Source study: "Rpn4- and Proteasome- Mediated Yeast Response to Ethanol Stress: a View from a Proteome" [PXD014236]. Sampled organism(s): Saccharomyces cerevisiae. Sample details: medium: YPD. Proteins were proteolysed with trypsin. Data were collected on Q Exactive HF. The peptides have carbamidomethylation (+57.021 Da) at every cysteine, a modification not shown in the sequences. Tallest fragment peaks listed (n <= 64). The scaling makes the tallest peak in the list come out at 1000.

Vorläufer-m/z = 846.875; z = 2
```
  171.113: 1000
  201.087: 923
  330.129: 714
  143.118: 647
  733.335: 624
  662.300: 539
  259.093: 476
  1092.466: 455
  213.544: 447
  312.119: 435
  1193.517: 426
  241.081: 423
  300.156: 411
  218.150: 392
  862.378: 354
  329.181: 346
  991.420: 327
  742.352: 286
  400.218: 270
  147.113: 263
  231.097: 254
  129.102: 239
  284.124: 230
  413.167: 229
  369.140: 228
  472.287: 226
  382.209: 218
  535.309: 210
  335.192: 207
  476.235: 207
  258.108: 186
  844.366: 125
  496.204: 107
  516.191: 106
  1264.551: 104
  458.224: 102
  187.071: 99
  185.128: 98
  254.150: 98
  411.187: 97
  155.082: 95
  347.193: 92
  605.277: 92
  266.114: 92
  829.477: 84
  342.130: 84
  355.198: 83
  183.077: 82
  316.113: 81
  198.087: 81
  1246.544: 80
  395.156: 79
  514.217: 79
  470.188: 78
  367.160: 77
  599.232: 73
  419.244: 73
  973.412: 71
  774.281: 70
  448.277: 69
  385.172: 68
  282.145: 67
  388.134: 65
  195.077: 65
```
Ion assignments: y1 +K at 147.113, y2 +A at 218.150, y3 +E at 347.193, y4 +E at 476.235, y5 +E at 605.277, y6 +G at 662.300, y7 +A at 733.335, y8 +E at 862.378, y9 +E at 991.420, y10 +T at 1092.466, y11 +T at 1193.517, y12 +A at 1264.551, b2 +VA at 171.113, b3 +E at 300.156, y1-H2O at 129.102, y3-H2O at 329.181, y4-H2O at 458.224, y8-H2O at 844.366, y9-H2O at 973.412, y12-H2O at 1246.544, b3-H2O at 282.145, b4-H2O at 411.187, a2 at 143.118, int. AE-H2O at 183.077, int. GE at 187.071, int. AE at 201.087, int. TE at 231.097, int. EE-H2O at 241.081, int. EAG at 258.108, int. EE at 259.093, int. AEE-H2O at 312.119, int. GEE at 316.113, int. AEE at 330.129, int. EEE at 388.134
Best candidate: VAEEATTEEAGEEEAK
Posterior probability: 0.99
Close rivals: none
Mods: none
Molecular formula: C68H109N17O33
Calculated mass: 1691.7374 Da
Cleavages seen: 14 of 15
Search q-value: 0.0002
Protein: Small ribosomal subunit protein uS2A (RPS0A, P32905)
Residues: 214-229